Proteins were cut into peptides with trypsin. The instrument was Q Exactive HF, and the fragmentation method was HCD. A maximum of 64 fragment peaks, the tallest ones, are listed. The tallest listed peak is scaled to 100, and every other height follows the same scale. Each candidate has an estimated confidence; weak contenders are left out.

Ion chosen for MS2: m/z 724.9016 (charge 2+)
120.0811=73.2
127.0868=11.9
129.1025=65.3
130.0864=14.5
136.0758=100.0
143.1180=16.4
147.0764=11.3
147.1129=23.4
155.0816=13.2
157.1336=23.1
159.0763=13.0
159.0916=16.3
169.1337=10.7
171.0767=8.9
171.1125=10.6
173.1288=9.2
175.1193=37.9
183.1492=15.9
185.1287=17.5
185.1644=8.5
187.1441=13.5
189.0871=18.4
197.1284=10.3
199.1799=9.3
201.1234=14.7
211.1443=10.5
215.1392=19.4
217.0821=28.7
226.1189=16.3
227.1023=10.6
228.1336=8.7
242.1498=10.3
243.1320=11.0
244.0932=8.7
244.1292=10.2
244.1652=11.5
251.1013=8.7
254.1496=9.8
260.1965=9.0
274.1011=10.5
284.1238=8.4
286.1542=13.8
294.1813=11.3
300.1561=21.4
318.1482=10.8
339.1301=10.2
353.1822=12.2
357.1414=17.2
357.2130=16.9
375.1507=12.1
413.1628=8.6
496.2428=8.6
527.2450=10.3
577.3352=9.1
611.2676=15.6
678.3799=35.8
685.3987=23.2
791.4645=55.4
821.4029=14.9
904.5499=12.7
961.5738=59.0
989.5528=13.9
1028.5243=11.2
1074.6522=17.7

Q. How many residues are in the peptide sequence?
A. Length: 14 residues.

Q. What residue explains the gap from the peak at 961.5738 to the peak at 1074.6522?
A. Spacing 113.0784 -> leucine or isoleucine (L/I), residue mass 113.0841.

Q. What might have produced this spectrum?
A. SEGTLGIITSTTLR
How sure: 99%
Not ruled out: none close

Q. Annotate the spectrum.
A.
y1	175.1193
a2	189.0871
b2	217.0821
b3	274.1011
b4-H2O	357.1414
b4	375.1507
b6-H2O	527.2450
y5	577.3352
y6	678.3799
y7	791.4645
y8	904.5499
y9	961.5738
y10	1074.6522

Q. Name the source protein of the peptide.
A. Probable D-lactate dehydrogenase, mitochondrial (Ldhd, Q7TNG8), residues 225 to 238.

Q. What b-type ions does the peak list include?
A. b2, b3 and b4.